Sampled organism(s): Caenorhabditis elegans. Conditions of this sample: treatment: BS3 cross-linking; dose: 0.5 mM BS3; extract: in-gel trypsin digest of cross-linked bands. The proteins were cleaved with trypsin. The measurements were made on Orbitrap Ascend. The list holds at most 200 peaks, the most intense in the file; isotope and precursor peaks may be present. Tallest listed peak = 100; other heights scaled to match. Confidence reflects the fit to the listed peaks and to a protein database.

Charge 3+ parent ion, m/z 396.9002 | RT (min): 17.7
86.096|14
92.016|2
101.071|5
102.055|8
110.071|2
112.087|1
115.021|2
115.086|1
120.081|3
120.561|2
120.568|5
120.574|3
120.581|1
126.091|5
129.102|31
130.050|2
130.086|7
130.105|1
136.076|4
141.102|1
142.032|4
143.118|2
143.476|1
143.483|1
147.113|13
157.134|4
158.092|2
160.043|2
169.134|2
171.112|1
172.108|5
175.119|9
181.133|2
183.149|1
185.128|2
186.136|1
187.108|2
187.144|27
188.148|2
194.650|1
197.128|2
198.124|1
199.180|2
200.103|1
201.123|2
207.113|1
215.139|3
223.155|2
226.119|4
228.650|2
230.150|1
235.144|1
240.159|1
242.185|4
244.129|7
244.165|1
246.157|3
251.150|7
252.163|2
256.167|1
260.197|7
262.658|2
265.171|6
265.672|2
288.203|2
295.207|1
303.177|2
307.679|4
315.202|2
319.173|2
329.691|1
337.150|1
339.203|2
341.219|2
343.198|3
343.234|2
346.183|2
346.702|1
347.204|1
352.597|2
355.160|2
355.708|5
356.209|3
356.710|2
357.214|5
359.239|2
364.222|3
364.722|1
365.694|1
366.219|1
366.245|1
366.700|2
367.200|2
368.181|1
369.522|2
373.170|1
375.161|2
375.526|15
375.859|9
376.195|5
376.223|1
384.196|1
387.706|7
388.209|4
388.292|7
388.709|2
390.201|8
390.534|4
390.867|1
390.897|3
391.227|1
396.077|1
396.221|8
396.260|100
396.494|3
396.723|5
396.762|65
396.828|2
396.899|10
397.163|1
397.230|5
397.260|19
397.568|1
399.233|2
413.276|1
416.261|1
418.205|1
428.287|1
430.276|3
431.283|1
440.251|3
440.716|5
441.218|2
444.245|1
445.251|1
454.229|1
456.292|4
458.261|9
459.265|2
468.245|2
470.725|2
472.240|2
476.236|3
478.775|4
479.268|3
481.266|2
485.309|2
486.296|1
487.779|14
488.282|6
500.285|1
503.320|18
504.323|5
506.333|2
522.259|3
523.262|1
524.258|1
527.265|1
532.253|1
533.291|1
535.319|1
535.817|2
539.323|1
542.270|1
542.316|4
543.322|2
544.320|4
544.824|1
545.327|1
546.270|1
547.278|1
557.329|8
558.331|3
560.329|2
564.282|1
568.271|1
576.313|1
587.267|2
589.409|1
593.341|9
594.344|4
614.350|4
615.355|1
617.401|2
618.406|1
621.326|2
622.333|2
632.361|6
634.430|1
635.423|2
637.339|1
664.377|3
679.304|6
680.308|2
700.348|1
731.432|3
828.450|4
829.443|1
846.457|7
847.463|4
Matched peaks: 147.11 is y1 +K; 260.20 is y2 +I; 388.29 is y3 +K; 194.65 is y3^2; 503.32 is y4 +D; 252.16 is y4^2; 632.36 is y5 +E; 731.43 is y6 +V; 366.22 is y6^2; 846.46 is y7 +D; 487.78 is y8^2 +K; 544.32 is y9^2 +L; 215.14 is b2 +TL; 343.23 is b3 +K; 458.26 is b4 +D; 557.33 is b5 +V; 129.10 is y1-18; 130.09 is y1-17; 242.19 is y2-18; 186.14 is y3-17^2; 485.31 is y4-18; 486.30 is y4-17; 614.35 is y5-18; 307.68 is y5-18^2; 357.21 is y6-18^2; 828.45 is y7-18; 478.78 is y8-18^2; 479.27 is y8-17^2; 535.32 is y9-18^2; 197.13 is b2-18; 440.25 is b4-18; 539.32 is b5-18; 187.14 is a2; 390.90 is precursor-18^3; 396.90 is precursor^3; 343.20 is internal KDV; 355.16 is internal EDK-18; 373.17 is internal EDK; 472.24 is internal KDVE; 86.10 is immonium L/I; 102.06 is immonium E; 130.11 is y1-18 13C; 188.15 is a2 13C; 391.23 is precursor-18^3 13C; 397.23 is precursor^3 13C; 397.57 is precursor^3 13C2; 459.27 is b4 13C; 488.28 is y8^2 13C; 504.32 is y4 13C; 535.82 is y9-18^2 13C; 544.82 is y9^2 13C; 545.33 is y9^2 13C2; 558.33 is b5 13C; 615.36 is y5-18 13C; 847.46 is y7 13C
Best candidate: TLKDVEDKIK - very strong
Modified residues: none
Monoisotopic mass: 1187.6762 Da
Error: +2.2 ppm
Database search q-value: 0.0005
Precursor neutral mass: 1187.679 Da
Order not fixed by the main ion series: none